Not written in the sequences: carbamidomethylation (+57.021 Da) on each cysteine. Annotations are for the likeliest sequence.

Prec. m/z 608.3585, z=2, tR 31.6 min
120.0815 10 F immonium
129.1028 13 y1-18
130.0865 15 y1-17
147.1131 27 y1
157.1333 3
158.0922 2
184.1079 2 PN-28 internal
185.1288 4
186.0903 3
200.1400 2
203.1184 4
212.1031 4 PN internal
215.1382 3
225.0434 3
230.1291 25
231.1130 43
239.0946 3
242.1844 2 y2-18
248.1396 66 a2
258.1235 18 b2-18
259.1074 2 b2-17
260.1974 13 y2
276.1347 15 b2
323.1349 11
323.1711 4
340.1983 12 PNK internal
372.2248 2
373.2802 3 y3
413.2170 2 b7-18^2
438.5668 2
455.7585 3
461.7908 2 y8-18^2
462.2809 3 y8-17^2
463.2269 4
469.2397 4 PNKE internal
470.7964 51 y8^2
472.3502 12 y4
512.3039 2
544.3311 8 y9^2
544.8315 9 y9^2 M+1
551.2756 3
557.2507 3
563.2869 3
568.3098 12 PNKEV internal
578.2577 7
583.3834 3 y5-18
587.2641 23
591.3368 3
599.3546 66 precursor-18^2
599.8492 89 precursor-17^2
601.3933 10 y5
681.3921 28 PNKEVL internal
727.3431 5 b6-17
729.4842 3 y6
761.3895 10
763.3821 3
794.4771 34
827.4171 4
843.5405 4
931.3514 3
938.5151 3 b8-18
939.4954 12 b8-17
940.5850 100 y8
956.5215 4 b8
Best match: QFPNKEVLIK [99%]
Modifications: none | Elemental formula: C57H94N14O15 | Explained intensity: 74% | Protein match: RNA-binding protein 6 (RBM6, P78332) | Location: 963-972 | Protein's organism: Homo sapiens | Order not shown by the fragments: P3-N4

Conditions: The origin of the sample is Homo sapiens. The proteins had been digested by trypsin. Frag. method: HCD.